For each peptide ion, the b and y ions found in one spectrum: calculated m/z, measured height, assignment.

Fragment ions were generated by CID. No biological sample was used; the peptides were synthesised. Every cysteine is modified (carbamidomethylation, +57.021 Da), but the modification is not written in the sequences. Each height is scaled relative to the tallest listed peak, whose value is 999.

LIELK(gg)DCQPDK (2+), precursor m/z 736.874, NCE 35
m=227.175 i=130 b(2)
m=262.140 i=50 y(2)
m=356.218 i=290 b(3)
m=359.193 i=809 y(3)
m=381.658 i=20 y(6)++
m=469.302 i=190 b(4)
m=487.251 i=80 y(4)
m=502.727 i=130 y(7)++
m=557.782 i=110 b(8)++
m=559.269 i=330 y(8)++
m=606.308 i=90 b(9)++
m=623.790 i=729 y(9)++
m=647.282 i=539 y(5)
m=663.822 i=30 b(10)++
m=680.332 i=999 y(10)++
m=711.440 i=420 b(5)
m=762.309 i=999 y(6)
m=826.467 i=260 b(6)
m=986.498 i=160 b(7)
m=1004.447 i=649 y(7)
m=1114.556 i=699 b(8)
m=1117.531 i=529 y(8)
m=1211.609 i=40 b(9)
m=1246.573 i=460 y(9)
m=1326.636 i=140 b(10)

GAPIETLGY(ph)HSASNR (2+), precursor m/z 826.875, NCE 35
m=289.162 i=20 y(2)
m=339.203 i=30 b(4)
m=376.194 i=60 y(3)
m=447.231 i=60 y(4)
m=457.679 i=20 y(7)++
m=468.245 i=20 b(5)
m=486.190 i=30 y(8)++
m=534.263 i=100 y(5)
m=542.732 i=30 y(9)++
m=560.247 i=10 b(10)++
m=569.293 i=60 b(6)
m=593.256 i=100 y(10)++
m=603.763 i=10 b(11)++
m=639.282 i=50 b(12)++
m=657.777 i=60 y(11)++
m=671.322 i=180 y(6)
m=682.377 i=60 b(7)
m=714.319 i=90 y(12)++
m=739.398 i=90 b(8)
m=762.846 i=999 y(13)++
m=798.364 i=120 y(14)++
m=914.352 i=120 y(7)
m=971.373 i=450 y(8)
m=982.428 i=80 b(9)
m=1084.457 i=170 y(9)
m=1119.487 i=80 b(10)
m=1185.505 i=190 y(10)
m=1206.519 i=30 b(11)
m=1277.556 i=110 b(12)
m=1314.547 i=50 y(11)
m=1364.588 i=10 b(13)
m=1427.631 i=20 y(12)
m=1478.631 i=40 b(14)
m=1524.684 i=20 y(13)

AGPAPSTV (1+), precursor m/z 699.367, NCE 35
m=219.134 i=30 y(2)
m=226.119 i=10 b(3)
m=297.156 i=40 b(4)
m=306.166 i=10 y(3)
m=394.208 i=50 b(5)
m=403.219 i=999 y(4)
m=474.256 i=20 y(5)
m=481.241 i=80 b(6)
m=571.309 i=400 y(6)
m=582.288 i=270 b(7)
m=628.330 i=30 y(7)

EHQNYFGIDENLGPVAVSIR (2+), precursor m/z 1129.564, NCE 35
m=375.235 i=270 y(3)
m=395.167 i=40 b(3)
m=474.303 i=250 y(4)
m=509.210 i=40 b(4)
m=545.341 i=320 y(5)
m=644.409 i=50 y(6)
m=672.274 i=160 b(5)
m=674.284 i=20 b(11)++
m=730.826 i=10 b(12)++
m=741.462 i=430 y(7)
m=798.483 i=999 y(8)
m=819.342 i=250 b(6)
m=875.462 i=30 y(16)++
m=876.363 i=60 b(7)
m=911.567 i=230 y(9)
m=989.448 i=370 b(8)
m=996.513 i=190 y(18)++
m=1025.610 i=280 y(10)
m=1042.508 i=20 b(19)++
m=1065.042 i=140 y(19)++
m=1104.474 i=280 b(9)
m=1154.653 i=559 y(11)
m=1233.517 i=120 b(10)
m=1269.680 i=919 y(12)
m=1347.560 i=100 b(11)
m=1382.764 i=120 y(13)
m=1439.785 i=779 y(14)
m=1460.644 i=330 b(12)
m=1517.666 i=120 b(13)
m=1586.854 i=519 y(15)
m=1713.787 i=80 b(15)
m=1749.917 i=120 y(16)
m=1784.824 i=70 b(16)
m=1863.960 i=110 y(17)
m=1883.892 i=140 b(17)
m=1970.924 i=10 b(18)
m=1992.019 i=40 y(18)

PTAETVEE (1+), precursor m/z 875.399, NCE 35
m=270.145 i=13 b(3)
m=399.187 i=592 b(4)
m=477.219 i=26 y(4)
m=500.235 i=315 b(5)
m=599.304 i=986 b(6)
m=606.262 i=53 y(5)
m=677.299 i=66 y(6)
m=728.346 i=999 b(7)
m=778.346 i=39 y(7)

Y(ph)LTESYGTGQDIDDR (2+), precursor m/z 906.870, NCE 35
m=290.146 i=70 y(2)
m=357.121 i=50 b(2)
m=405.173 i=170 y(3)
m=458.169 i=170 b(3)
m=460.209 i=50 y(8)++
m=488.720 i=30 y(9)++
m=518.257 i=90 y(4)
m=570.252 i=90 y(10)++
m=587.211 i=80 b(4)
m=613.768 i=80 y(11)++
m=633.284 i=310 y(5)
m=674.243 i=120 b(5)
m=678.289 i=80 y(12)++
m=728.813 i=240 y(13)++
m=761.342 i=180 y(6)
m=785.355 i=50 y(14)++
m=818.364 i=519 y(7)
m=837.307 i=350 b(6)
m=894.328 i=180 b(7)
m=919.412 i=200 y(8)
m=976.433 i=999 y(9)
m=995.376 i=60 b(8)
m=1139.496 i=390 y(10)
m=1180.456 i=140 b(10)
m=1226.528 i=420 y(11)
m=1295.483 i=140 b(11)
m=1355.571 i=190 y(12)
m=1408.567 i=90 b(12)
m=1456.619 i=100 y(13)
m=1523.594 i=190 b(13)
m=1638.621 i=50 b(14)